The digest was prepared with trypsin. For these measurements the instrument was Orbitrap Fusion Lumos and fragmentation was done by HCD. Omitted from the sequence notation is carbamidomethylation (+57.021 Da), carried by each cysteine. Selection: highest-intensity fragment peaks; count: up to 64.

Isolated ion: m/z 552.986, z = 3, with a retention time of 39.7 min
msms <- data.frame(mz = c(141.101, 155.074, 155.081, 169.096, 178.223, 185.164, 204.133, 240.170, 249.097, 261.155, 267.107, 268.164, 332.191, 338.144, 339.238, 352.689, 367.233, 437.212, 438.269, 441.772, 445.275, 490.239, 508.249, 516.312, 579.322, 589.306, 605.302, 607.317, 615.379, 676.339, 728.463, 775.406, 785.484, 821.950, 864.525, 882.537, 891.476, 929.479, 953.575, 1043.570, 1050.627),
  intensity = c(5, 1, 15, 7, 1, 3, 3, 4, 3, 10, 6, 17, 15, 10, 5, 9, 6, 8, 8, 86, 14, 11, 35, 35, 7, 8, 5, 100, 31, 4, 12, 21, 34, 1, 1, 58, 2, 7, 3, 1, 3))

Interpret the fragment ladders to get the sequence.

Precursor (3+) at m/z 552.986: neutral mass 1655.936 Da.

The y series goes from the C-terminus, and its starting value is water plus a proton (19.018):
y2 204.133: +185.115 = possibly G + K (order not shown)
y3 261.155: +57.022 = G
y4 332.191: +71.036 = A
y5 445.275: +113.084 = L/I
y6 516.312: +71.037 = A
y7 615.379: +99.067 = V
y8 728.463: +113.084 = L/I
y9 785.484: +57.021 = G
y10 882.537: +97.053 = P
y11 953.575: +71.038 = A
y12 1050.627: +97.052 = P
How far from the last y ion to MH+? 606.32 = a gap, not read here

Stepping through the b ions from the N-terminus, beginning from a proton (1.007):
b2 267.107: +266.100 = possibly E + H (order not shown)
b3 338.144: +71.037 = A
b4 437.212: +99.068 = V
b5 508.249: +71.037 = A
b6 607.317: +99.068 = V
b8 775.406: +168.089 = possibly A + P (order not shown)
b10 929.479: +154.073 = possibly G + P (order not shown)

What the steps support is (266.100 Da)AVAVPAPGLVALAG(185.115 Da); they leave the rest open. Read L as L or I.

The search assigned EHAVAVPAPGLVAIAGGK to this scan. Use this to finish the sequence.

266.100 Da is EH, whose residues add up to 266.102.
185.115 Da is GK, whose residues add up to 185.116.
Whole peptide: calculated 1655.936 Da, measured 1655.936.

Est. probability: 0.99
Peaks accounted for:
internal-PA-CO	141.101
internal-PG	155.081
internal-PA	169.096
y_2	204.133
b_2-H2O	249.097
y_3	261.155
b_2	267.107
internal-AVP	268.164
y_4	332.191
b_3	338.144
b_7²⁺	352.689
internal-VAVP	367.233
b_4	437.212
internal-PGLVA	438.269
y_10²⁺	441.772
y_5	445.275
b_5-H2O	490.239
b_5	508.249
y_6	516.312
a_6	579.322
b_6-H2O	589.306
b_6	607.317
y_7	615.379
y_8	728.463
b_8	775.406
y_9	785.484
y_10	882.537
b_10	929.479
y_11	953.575
y_12	1050.627